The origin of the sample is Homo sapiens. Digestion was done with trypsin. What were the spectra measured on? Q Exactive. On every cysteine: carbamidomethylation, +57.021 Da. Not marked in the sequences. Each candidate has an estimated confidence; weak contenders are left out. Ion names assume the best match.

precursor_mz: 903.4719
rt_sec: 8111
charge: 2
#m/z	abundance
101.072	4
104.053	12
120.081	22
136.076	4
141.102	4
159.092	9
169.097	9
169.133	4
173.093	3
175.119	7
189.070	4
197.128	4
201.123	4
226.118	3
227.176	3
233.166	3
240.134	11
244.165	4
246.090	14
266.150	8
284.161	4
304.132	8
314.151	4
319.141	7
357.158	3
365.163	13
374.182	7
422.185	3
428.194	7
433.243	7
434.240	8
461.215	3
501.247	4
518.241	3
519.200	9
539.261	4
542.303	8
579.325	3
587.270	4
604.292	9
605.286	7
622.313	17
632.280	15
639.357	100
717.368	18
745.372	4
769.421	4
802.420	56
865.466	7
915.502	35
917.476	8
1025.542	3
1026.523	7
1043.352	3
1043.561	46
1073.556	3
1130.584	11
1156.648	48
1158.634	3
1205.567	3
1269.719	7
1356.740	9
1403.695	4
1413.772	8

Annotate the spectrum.
ion	m/z
y1	175.119
y6	542.303
y7	639.357
y8	802.420
y9	915.502
y10	1043.561
y11	1156.648
y12	1269.719
y13	1356.740
y14	1413.772
b2	189.070
b3	246.090
y10-NH3	1026.523
b6-H2O	519.200
b7-H2O	632.280
b8-H2O	745.372
internal PV-CO	169.133
internal PV	197.128
internal SI	201.123
internal II	227.176
internal GGFG	319.141
imm Q	101.072
imm M	104.053
imm F	120.081
imm Y	136.076

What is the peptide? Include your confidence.
MGGFGSIIQLYPGGGPVR [near certain]

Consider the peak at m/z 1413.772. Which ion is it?
That's y14 at m/z 1413.772, in other words the last 14 residues (GSIIQLYPGGGPVR), charge 1+.

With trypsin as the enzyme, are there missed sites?
None were missed.

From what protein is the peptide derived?
tRNA (adenine(58)-N(1))-methyltransferase non-catalytic subunit TRM6 (TRMT6, Q9UJA5), residues 221 to 238.

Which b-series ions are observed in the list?
b2 and b3.